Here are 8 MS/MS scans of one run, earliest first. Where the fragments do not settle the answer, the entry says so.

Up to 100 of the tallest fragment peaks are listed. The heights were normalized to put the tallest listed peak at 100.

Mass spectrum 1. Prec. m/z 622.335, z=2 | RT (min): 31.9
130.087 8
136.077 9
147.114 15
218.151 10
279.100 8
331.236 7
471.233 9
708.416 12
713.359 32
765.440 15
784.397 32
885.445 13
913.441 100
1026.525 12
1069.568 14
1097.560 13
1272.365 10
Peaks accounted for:
- 147.11: y1
- 218.15: y2
- 331.24: y3
- 471.23: b3
- 713.36: b5
- 784.40: b6
- 913.44: b7
- 1026.53: b8
- 1097.56: b9
- 130.09: y1-NH3
- 885.45: a7
- 1069.57: a9
What it could be:
* (+57.02)-RQELEAELAK (55%)
* RQE(+57.02)LEAELAK (10%)
* something else (35%)
The fragments leave the site open.

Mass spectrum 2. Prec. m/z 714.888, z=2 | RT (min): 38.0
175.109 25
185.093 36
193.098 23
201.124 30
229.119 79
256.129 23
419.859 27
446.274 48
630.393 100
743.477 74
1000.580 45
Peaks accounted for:
- 446.27: y4
- 630.39: y6
- 743.48: y7
- 1000.58: y9
- 229.12: b2
- 201.12: a2
What it could be:
* LDEAEQLALK(+57.02)GGK (20%)
* LDEAEQIALK(+57.02)GGK (20%)
* something else (60%)
Mass alone cannot separate the I and L versions.

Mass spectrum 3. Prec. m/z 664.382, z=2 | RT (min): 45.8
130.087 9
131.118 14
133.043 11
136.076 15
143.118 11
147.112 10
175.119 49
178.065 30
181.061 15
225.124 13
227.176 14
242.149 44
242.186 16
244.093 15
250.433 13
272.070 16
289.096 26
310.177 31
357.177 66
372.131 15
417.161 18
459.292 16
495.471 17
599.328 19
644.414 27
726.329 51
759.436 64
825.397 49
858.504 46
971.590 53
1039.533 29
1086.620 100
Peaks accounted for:
- 147.11: y1
- 459.29: y4
- 644.41: y5
- 759.44: y6
- 858.50: y7
- 971.59: y8
- 1086.62: y9
- 242.15: b2
- 357.18: b3
- 130.09: y1-NH3
- 599.33: y10-NH3 2+
- 225.12: b2-NH3
- 244.09: internal-QD
What it could be:
* LQDLVDK(+57.02)LQAK (70%)
* something else (30%)

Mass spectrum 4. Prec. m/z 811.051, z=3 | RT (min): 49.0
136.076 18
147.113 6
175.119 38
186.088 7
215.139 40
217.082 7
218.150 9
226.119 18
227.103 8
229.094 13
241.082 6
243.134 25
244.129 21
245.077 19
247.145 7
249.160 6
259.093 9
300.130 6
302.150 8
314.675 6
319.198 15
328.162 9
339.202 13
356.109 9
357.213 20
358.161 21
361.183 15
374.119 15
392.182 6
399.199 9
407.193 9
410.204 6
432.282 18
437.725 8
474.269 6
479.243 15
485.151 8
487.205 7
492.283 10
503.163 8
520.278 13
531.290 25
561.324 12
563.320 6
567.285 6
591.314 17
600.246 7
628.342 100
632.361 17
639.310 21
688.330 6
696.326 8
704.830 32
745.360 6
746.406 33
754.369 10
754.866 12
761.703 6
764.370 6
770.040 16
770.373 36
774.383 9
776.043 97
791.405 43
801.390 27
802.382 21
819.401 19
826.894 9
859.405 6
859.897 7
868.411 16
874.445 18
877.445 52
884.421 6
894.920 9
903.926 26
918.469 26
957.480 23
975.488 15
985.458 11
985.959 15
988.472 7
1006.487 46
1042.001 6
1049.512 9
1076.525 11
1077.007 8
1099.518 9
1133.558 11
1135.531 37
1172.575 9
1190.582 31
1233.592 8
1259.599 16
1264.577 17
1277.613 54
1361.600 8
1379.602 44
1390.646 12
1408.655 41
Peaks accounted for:
- 175.12: y1
- 361.18: y3
- 474.27: y4
- 531.29: y5
- 628.34: y6
- 314.68: y6 2+
- 791.41: y7
- 244.13: b2
- 357.21: b3
- 520.28: b4
- 591.31: b5
- 819.40: b7
- 410.20: b7 2+
- 918.47: b8
- 1408.66: b13
- 704.83: b13 2+
- 774.38: y7-NH3
- 226.12: b2-H2O
- 227.10: b2-NH3
- 339.20: b3-H2O
- 688.33: b6-NH3
- 801.39: b7-H2O
- 802.38: b7-NH3
- 1390.65: b13-H2O
- 492.28: a4
- 563.32: a5
- 300.13: internal-ANN
- 328.16: internal-NNV
- 392.18: internal-DLY
- 399.20: internal-ANNV
- 136.08: immonium Y
What it could be:
* KDLYANNVM(+57.02)SGGTTMYPGIADR (40%)
* KDLYANNVMSGGTTM(+57.02)YPGIADR (15%)
* something else (45%)
The fragments leave the site open.

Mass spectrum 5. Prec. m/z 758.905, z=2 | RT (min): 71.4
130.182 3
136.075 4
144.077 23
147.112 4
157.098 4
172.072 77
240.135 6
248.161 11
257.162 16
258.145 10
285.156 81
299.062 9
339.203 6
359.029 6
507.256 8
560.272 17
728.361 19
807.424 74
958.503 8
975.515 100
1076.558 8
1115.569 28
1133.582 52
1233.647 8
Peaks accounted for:
- 147.11: y1
- 248.16: y2
- 975.52: y9
- 1076.56: y10
- 1133.58: y11
- 172.07: b2
- 285.16: b3
- 1115.57: y11-H2O
- 144.08: a2
- 257.16: a3
- 157.10: internal-VG
- 240.14: internal-VGT-H2O
- 258.15: internal-VGT
- 560.27: internal-PFSID
What it could be:
* (+57.02)-GGLVGTPAPFSIDTK (70%)
* something else (30%)

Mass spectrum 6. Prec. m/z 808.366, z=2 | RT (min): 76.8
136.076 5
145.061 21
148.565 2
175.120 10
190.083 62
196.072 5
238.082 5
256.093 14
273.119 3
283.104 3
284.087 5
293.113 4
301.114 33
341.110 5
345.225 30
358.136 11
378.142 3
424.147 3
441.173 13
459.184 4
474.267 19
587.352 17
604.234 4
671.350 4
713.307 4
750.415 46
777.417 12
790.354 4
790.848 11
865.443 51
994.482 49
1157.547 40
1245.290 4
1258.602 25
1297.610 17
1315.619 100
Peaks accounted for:
- 175.12: y1
- 345.23: y3
- 474.27: y4
- 587.35: y5
- 750.42: y6
- 865.44: y7
- 994.48: y8
- 1157.55: y9
- 1258.60: y10
- 1315.62: y11
- 301.11: b2
- 358.14: b3
- 459.18: b4
- 1297.61: y11-H2O
- 283.10: b2-H2O
- 284.09: b2-NH3
- 341.11: b3-NH3
- 441.17: b4-H2O
- 604.23: b5-H2O
- 145.06: a1
- 273.12: a2
- 293.11: internal-YE
- 136.08: immonium Y
What it could be:
* (+57.02)-DQGTYEDYLEGLR (45%)
* D(+57.02)QGTYEDYLEGLR (15%)
* something else (40%)
The fragments leave the site open.

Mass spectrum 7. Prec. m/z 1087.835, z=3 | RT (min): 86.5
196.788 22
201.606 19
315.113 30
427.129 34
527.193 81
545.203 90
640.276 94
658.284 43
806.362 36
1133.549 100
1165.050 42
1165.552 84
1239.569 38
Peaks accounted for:
- 1239.57: y10
- 1165.05: y21 2+
- 315.11: b2
- 545.20: b4
- 658.28: b5
- 527.19: b4-H2O
- 640.28: b5-H2O
- 1165.55: y21 2+ iso1
What it could be:
* (+57.02)-C(+57.02)PETLFQPSFIGMESAGIHETTYNSIM(+15.99)K (35%)
* something else (65%)

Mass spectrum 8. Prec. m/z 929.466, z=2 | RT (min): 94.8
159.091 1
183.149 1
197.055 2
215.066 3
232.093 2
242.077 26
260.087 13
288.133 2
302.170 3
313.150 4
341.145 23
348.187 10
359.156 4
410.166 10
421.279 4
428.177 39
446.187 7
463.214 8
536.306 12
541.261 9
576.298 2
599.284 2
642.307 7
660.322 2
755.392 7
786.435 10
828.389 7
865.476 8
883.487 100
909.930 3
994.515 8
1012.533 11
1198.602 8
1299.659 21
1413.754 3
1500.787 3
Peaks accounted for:
- 348.19: y4
- 463.21: y5
- 576.30: y6
- 786.44: y8
- 883.49: y9
- 1012.53: y10
- 1198.60: y11
- 1299.66: y12
- 260.09: b2
- 359.16: b3
- 446.19: b4
- 660.32: b6
- 865.48: y9-H2O
- 994.52: y10-H2O
- 242.08: b2-H2O
- 341.15: b3-H2O
- 428.18: b4-H2O
- 541.26: b5-H2O
- 642.31: b6-H2O
- 828.39: b7-H2O
- 232.09: a2
- 288.13: internal-TW
- 302.17: internal-SIT
- 421.28: internal-PPLL
- 536.31: internal-PPLLD
- 159.09: immonium W
What it could be:
* (+57.02)-DSVSITWEPPLLDGGSK (75%)
* something else (25%)

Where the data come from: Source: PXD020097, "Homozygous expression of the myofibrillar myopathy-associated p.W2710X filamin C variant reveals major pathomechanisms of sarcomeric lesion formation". Sample origin: Mus musculus. Peptides were generated by digestion with trypsin. Acquisition was done on Q Exactive.